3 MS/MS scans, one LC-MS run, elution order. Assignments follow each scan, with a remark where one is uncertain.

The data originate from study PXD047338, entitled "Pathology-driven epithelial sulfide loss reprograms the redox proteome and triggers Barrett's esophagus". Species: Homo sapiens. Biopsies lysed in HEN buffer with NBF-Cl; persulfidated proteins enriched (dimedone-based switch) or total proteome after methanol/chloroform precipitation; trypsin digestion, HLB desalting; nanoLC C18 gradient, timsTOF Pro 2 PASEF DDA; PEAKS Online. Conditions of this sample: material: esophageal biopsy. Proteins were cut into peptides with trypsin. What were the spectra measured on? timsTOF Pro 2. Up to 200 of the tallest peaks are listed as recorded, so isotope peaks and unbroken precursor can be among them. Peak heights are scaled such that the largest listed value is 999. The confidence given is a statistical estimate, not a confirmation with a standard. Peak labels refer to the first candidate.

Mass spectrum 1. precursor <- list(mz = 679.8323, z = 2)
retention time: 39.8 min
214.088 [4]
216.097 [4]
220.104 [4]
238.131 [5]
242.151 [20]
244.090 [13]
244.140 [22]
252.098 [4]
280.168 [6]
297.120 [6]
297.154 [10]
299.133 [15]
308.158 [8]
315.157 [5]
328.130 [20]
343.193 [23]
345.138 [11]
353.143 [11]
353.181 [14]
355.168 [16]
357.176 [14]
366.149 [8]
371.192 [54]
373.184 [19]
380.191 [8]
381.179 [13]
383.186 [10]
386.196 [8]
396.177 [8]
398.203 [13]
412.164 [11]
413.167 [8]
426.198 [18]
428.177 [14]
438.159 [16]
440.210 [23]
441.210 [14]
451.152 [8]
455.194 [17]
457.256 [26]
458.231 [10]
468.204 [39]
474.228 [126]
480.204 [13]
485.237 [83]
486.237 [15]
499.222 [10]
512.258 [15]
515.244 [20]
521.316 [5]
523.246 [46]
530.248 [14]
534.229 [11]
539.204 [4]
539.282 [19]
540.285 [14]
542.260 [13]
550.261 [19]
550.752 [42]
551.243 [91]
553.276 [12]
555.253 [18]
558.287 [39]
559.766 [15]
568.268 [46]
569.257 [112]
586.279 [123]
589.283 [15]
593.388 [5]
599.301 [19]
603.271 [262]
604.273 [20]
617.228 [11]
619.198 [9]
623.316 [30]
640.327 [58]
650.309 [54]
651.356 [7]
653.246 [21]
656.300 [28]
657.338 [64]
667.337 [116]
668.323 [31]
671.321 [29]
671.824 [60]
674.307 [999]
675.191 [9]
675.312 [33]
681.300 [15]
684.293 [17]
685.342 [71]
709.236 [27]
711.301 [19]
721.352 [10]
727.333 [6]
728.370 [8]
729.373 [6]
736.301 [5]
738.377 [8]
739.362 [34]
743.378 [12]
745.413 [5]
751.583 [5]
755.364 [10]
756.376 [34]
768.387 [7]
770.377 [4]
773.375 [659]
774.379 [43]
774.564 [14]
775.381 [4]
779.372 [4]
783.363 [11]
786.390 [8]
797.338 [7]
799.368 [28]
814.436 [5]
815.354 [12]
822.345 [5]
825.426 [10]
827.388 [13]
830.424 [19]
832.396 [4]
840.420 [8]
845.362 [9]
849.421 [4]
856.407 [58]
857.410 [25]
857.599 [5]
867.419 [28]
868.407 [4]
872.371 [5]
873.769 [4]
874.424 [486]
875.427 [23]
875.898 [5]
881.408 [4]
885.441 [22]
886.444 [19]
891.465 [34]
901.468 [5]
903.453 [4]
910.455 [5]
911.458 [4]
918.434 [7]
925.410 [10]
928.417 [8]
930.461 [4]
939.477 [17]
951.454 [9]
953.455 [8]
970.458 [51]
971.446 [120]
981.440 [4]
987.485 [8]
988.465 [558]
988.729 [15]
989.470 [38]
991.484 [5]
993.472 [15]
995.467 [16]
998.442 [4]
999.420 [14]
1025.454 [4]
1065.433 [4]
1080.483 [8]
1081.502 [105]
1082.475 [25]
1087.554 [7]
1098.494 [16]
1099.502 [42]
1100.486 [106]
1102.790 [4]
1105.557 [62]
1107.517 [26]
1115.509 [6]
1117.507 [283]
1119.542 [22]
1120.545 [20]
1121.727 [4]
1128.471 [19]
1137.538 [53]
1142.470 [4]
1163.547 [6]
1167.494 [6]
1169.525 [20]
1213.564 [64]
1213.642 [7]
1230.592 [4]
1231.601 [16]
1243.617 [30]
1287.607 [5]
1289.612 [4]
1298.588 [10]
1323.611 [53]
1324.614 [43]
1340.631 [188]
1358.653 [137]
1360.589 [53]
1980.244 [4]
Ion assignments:
y7: 773.375
y8: 874.424
y9: 988.465
y10: 1117.507
y11: 1230.592
b2: 242.151
b3: 371.192
b4: 485.237
b5: 586.279
b7: 786.390
b10: 1115.509
y5-H2O: 555.253
y7-H2O: 755.364
y8-H2O: 856.407
y9-H2O: 970.458
y9-NH3: 971.446
y10-H2O: 1099.502
y10-NH3: 1100.486
y10-H2O++: 550.261
y10-NH3++: 550.752
y11-NH3: 1213.564
b3-H2O: 353.181
b4-NH3: 468.204
b5-H2O: 568.268
b5-NH3: 569.257
b7-H2O: 768.387
b10-NH3: 1098.494
a3: 343.193
a5: 558.287
precursor-NH3++: 671.321
precursor: 1358.653
internal NT: 216.097
internal EN: 244.090
internal ENT: 345.138
internal LEN: 357.176
b4 isotope: 486.237
y7 isotope: 774.379
y7 2nd isotope: 775.381
y8-H2O isotope: 857.410
y8 isotope: 875.427
y9 isotope: 989.470
ID: QLENTISEMS[Dehydrated]PK
Est. probability: 20%
Runners-up: QLENTISE[Dehydrated]MSPK (confidence 15%)
Positional isomers that this scan does not fully resolve.

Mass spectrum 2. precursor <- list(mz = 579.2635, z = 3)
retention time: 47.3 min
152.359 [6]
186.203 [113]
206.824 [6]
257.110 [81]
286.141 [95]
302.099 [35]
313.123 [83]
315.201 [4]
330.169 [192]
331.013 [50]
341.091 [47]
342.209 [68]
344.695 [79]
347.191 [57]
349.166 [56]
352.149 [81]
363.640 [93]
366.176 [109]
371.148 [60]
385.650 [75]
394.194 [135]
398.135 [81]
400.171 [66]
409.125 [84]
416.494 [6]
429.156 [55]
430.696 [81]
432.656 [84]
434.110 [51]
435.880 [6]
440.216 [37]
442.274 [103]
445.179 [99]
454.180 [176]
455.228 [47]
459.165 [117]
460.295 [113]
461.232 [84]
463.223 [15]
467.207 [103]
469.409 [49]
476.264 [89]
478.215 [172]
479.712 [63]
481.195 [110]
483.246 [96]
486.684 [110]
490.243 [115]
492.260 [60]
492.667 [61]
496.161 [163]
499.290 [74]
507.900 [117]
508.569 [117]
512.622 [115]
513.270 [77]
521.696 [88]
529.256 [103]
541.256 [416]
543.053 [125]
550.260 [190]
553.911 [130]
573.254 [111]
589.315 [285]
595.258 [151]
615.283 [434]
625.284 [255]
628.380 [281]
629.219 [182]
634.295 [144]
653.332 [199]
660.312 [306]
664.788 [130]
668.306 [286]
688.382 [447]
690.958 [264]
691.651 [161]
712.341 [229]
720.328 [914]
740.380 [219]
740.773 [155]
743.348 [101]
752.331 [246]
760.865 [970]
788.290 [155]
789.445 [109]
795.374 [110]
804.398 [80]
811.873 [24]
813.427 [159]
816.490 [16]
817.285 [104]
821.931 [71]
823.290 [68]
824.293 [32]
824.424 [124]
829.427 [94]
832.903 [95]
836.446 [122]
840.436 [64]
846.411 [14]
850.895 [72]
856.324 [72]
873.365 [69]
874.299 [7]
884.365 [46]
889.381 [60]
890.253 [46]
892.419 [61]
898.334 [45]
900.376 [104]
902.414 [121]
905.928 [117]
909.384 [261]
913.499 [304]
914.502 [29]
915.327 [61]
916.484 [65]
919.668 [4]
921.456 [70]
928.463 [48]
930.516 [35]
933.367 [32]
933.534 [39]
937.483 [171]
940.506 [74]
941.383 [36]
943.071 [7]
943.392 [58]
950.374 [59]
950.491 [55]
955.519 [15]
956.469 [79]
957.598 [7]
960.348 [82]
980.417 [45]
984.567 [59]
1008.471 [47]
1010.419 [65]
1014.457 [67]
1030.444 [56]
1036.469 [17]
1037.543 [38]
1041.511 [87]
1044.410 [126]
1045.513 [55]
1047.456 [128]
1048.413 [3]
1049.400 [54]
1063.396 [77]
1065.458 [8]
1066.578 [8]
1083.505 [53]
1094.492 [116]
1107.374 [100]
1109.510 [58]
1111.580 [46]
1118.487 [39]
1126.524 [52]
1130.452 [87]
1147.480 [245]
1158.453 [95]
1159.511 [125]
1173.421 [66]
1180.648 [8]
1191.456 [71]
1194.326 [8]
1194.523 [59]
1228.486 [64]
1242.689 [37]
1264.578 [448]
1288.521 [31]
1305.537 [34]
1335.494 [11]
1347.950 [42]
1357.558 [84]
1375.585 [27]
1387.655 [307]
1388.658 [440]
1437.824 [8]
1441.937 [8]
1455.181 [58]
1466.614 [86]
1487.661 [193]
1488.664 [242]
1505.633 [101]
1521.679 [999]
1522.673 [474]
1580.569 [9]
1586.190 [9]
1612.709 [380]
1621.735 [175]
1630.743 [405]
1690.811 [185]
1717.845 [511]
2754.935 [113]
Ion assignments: nothing assigned
ID: none found

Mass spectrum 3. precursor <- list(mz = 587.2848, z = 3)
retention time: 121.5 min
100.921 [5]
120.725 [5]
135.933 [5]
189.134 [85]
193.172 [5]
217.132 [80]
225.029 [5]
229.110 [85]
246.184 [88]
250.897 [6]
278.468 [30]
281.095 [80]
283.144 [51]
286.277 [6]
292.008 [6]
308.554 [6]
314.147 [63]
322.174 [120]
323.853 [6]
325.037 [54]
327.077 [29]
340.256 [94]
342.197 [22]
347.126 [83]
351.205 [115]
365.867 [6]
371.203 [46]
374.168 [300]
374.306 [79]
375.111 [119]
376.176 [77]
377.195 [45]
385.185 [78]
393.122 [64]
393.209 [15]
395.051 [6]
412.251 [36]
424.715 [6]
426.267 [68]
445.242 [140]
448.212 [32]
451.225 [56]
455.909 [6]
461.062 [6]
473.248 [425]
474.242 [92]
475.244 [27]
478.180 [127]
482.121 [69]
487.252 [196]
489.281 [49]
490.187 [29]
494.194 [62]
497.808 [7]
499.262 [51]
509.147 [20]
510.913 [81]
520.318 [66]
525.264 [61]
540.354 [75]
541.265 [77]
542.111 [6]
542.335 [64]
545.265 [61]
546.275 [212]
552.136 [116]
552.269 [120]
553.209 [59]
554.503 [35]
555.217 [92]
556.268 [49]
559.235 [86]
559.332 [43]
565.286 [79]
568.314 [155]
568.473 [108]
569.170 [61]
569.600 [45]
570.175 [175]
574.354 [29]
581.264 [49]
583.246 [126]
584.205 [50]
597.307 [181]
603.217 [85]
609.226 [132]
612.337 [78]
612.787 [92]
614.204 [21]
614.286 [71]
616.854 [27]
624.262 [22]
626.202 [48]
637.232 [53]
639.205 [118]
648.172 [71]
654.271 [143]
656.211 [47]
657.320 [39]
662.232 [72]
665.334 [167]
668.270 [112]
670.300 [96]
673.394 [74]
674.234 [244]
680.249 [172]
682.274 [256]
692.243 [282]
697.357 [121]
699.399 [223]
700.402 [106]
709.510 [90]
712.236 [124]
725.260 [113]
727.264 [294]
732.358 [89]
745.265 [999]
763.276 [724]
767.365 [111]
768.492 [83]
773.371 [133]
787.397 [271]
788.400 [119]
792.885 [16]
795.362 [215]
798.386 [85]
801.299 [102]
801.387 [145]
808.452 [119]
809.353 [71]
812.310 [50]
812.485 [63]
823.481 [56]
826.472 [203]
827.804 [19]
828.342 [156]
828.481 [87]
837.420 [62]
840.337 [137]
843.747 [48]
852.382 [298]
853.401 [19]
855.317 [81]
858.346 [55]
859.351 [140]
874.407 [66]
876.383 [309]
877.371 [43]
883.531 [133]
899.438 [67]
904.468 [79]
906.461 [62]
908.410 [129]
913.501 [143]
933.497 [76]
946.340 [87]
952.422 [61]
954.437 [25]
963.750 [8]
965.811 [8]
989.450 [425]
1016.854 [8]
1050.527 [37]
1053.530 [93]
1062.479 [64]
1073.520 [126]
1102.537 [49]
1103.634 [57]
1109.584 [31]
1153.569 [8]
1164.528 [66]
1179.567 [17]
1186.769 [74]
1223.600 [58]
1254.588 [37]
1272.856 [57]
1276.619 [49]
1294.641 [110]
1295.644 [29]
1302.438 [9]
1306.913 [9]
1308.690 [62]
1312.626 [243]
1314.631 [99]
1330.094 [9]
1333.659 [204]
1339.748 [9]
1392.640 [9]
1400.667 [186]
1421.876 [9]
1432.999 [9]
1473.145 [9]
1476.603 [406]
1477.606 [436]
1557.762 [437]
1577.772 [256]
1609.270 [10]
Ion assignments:
y3: 351.205
y4: 490.187
y6: 692.243
y7: 763.276
y8: 876.383
y9: 989.450
y10: 1102.537
b3: 283.144
y6-H2O: 674.234
y7-H2O: 745.265
y8-H2O: 858.346
y8-NH3: 859.351
y12-H2O: 1312.626
y12-NH3++: 657.320
y14-NH3: 1557.762
b13-NH3: 1392.640
internal LII: 340.256
internal PFE: 374.168
ID: GQPFEVLIIASDDGFK, carrying an aluminium ion in place of three protons (+23.958 Da) at an undetermined site
Est. probability: 40%